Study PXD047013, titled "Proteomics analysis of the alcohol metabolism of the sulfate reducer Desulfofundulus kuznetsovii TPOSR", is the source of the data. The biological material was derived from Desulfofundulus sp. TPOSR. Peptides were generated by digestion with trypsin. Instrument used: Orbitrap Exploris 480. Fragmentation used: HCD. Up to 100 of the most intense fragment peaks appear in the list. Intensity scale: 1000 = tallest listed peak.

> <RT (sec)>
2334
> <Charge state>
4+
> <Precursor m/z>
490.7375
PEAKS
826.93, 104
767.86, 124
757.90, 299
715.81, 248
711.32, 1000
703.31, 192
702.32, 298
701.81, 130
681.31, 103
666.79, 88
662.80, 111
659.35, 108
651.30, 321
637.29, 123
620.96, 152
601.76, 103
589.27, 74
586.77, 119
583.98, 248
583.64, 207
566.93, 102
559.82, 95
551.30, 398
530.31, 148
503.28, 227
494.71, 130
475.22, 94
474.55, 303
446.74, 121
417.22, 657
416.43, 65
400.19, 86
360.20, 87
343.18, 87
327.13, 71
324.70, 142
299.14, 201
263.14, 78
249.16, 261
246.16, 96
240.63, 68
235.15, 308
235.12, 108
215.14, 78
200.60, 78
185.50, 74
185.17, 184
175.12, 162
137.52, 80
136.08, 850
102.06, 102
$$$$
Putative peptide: VYYIPANELAEELGNAR and a potassium ion in place of a proton (+37.956 Da), position not fixed by the fragments (confidence 0.90)
Source protein: 2-oxoglutarate ferredoxin oxidoreductase subunit gamma (SAMN02745219_02232, A0A1M6I7J1) | Residues: 109-125 | Neutral mass: 1958.921 Da
Annotation: 102.06 -> Imm-E, 136.08 -> Imm-Y, 175.12 -> y(1), 200.60 -> y(4)-NH3 2+, 235.15 -> a(2), 246.16 -> y(2), 263.14 -> b(2), 299.14 -> YY-CO internal, 327.13 -> YY internal, 343.18 -> y(3)-NH3, 360.20 -> y(3), 400.19 -> y(4)-NH3, 417.22 -> y(4), 530.31 -> y(5), 659.35 -> y(6), 662.80 -> y(12) 2+, 702.32 -> y(13)-H2O 2+, 711.32 -> y(13) 2+, 767.86 -> y(14) 2+